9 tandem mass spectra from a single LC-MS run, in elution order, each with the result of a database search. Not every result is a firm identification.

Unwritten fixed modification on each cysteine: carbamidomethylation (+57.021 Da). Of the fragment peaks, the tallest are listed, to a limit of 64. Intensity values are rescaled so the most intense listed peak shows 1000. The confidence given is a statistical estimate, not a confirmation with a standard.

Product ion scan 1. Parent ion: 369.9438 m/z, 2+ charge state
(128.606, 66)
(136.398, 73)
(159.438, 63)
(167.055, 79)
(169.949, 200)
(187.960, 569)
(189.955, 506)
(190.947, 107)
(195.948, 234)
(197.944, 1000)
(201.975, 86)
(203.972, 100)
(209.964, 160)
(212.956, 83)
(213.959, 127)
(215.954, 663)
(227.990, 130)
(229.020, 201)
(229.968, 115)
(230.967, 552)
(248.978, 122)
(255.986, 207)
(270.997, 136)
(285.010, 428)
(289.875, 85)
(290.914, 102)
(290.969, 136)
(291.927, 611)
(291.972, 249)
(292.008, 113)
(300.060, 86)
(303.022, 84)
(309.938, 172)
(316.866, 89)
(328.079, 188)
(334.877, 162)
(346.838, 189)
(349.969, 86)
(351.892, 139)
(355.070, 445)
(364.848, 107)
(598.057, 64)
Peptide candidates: unknown

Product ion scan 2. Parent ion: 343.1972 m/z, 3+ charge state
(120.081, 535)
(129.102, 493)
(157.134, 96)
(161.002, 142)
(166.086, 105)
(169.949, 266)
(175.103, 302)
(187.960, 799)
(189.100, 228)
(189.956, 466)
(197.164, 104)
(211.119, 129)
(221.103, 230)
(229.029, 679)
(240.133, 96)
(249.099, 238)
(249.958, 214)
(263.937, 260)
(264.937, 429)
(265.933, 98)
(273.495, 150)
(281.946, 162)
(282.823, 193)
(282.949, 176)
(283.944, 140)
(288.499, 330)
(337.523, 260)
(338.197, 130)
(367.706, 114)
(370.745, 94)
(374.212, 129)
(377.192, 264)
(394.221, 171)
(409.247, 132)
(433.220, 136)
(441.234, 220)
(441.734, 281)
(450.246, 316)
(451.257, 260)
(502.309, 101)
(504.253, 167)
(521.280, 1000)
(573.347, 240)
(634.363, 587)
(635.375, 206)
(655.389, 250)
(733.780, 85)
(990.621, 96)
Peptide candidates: {"KQHLARQF": "very likely"}
Elemental formula: C46H74N16O11
Precursor error: -2.5 ppm
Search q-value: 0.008
Organism: Homo sapiens
Fragment assignments: 166.09: y1, 450.25: y3, 521.28: y4, 634.36: y5, 394.22: b3, 433.22: y3-17, 504.25: y4-17, 441.73: y7-17^2, 240.13: b2-17, 120.08: b2-18^2, 377.19: b3-17, 189.10: b3-17^2, 337.52: precursor-17^3

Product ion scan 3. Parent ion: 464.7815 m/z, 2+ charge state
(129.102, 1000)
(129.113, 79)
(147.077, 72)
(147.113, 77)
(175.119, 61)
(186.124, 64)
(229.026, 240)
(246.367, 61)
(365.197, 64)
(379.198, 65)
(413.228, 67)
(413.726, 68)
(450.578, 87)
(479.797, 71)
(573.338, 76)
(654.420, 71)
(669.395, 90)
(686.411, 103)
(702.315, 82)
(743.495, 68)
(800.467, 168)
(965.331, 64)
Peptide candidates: {"KNLEVGIR": "toss-up", "KNILDVAR": "toss-up"}
Fragment assignments, taking the likeliest candidate: 175.12: y1, 573.34: y5, 686.41: y6, 800.47: y7, 669.40: y6-17, 129.11: imm(R)

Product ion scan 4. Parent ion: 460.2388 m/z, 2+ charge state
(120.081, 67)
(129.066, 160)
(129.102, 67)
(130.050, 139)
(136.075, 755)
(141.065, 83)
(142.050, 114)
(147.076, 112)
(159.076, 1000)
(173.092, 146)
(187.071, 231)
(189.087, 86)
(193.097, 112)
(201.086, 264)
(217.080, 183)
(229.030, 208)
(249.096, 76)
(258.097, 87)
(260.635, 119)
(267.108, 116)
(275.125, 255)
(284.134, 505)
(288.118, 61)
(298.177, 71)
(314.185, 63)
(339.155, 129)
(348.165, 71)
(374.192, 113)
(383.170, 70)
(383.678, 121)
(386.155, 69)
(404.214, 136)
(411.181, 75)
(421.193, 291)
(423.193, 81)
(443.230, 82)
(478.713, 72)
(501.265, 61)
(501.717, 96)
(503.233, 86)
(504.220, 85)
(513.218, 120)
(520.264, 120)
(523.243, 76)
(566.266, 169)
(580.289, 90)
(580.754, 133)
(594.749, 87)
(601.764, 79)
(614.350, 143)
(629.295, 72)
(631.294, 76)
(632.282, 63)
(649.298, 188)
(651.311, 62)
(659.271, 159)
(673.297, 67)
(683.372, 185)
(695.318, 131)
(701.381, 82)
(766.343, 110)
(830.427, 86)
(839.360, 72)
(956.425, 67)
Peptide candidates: {"KSSTPLSEA": "very likely"}
Elemental formula: C38H66N10O16
Precursor error: -3.0 ppm
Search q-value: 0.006
Organism: Homo sapiens
Fragment assignments: 404.21: b4, 501.27: b5, 614.35: b6, 701.38: b7, 830.43: b8, 201.09: y2-18, 288.12: y3-18, 683.37: b7-18

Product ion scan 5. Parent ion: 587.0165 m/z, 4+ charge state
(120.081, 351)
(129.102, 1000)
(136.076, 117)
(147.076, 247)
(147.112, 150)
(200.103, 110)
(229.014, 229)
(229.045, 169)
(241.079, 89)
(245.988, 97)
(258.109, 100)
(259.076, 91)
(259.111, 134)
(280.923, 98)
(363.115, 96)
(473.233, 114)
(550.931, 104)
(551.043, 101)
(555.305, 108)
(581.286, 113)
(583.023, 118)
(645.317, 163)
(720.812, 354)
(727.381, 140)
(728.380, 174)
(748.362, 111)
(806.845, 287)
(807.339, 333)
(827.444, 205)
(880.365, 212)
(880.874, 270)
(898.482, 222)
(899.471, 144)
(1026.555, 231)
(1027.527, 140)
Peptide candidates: {"KEQSIFGDHRDEEEETHMK": "very likely"}
Elemental formula: C97H149N29O37S
Precursor error: -0.9 ppm
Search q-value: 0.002
Organism: Homo sapiens
Fragment assignments: 147.11: y1, 720.81: y11^2, 806.85: y13^2, 880.37: y14^2, 473.23: b4, 129.10: y1-18, 120.08: imm(F), 880.87: y14^2 M+1

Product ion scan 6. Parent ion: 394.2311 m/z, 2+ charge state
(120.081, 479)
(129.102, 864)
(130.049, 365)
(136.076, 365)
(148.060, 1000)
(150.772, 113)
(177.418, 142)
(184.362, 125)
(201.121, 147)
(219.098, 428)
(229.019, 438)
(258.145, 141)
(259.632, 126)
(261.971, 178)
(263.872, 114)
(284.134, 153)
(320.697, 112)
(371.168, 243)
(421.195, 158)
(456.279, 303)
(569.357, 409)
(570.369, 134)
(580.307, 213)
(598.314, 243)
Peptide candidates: {"KEVVLAE": "likely"}
Fragment assignments: 148.06: y1, 219.10: y2, 258.15: b2, 456.28: b4, 569.36: b5, 130.05: y1-18

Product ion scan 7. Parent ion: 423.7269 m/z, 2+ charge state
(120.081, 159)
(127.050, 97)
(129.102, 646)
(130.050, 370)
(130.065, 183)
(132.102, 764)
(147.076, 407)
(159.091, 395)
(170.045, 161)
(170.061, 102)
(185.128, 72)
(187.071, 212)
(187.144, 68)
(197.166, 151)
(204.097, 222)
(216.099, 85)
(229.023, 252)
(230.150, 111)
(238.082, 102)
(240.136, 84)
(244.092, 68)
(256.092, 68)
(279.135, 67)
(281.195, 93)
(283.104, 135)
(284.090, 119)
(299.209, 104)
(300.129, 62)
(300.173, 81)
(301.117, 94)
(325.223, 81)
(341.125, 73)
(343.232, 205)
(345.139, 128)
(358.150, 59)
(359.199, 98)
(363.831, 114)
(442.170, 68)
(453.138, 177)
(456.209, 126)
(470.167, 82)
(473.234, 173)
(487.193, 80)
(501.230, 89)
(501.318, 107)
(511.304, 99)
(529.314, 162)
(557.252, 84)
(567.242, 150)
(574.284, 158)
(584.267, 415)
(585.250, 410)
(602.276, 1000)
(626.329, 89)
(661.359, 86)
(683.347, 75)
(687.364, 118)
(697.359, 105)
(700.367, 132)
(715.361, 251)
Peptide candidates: {"KTLWNGQ": "very likely"}
Elemental formula: C38H59N11O11
Precursor error: -0.4 ppm
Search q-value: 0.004
Organism: Homo sapiens
Fragment assignments: 147.08: y1, 204.10: y2, 230.15: b2, 343.23: b3, 529.31: b4, 700.37: b6, 130.05: y1-17, 187.07: y2-17, 300.13: y3-18, 301.12: y3-17, 487.19: y4-17, 325.22: b3-18, 511.30: b4-18, 626.33: b5-17, 683.35: b6-17, 501.32: a4, 358.15: internal WNG, 159.09: imm(W)

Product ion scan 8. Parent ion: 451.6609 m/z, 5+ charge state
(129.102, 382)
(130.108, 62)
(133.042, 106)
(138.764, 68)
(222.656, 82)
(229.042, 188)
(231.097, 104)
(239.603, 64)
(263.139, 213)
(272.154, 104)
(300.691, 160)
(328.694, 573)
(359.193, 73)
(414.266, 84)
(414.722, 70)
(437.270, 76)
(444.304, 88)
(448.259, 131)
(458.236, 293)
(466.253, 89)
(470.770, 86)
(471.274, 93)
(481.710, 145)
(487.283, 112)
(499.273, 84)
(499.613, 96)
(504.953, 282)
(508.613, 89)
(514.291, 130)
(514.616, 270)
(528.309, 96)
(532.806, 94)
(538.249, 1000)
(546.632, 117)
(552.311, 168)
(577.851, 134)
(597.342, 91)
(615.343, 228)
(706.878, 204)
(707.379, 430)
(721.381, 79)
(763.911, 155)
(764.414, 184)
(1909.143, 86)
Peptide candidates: none found

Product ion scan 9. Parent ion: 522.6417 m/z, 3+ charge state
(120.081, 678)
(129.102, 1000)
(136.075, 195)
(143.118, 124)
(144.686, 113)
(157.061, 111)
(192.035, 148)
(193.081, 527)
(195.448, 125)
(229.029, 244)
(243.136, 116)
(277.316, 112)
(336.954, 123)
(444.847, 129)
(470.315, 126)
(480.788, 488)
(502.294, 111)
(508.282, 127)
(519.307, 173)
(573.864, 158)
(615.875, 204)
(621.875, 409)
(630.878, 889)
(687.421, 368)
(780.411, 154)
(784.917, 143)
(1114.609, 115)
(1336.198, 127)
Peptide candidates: {"KQGIGHLLRGISISS": "toss-up"}
Fragment assignments: 193.08: y2, 630.88: b12^2, 687.42: b13^2, 120.08: b2-18^2, 621.88: b12-18^2

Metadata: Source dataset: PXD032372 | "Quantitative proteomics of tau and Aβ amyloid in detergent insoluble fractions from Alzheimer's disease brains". Taxonomy: Homo sapiens. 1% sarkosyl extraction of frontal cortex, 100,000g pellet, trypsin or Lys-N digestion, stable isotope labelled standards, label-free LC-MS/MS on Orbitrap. Recorded for this sample: material: frontal cortex; clinical group: Alzheimer's disease. Enzyme: Lys-N. Instrument = Orbitrap Eclipse; fragmentation = HCD.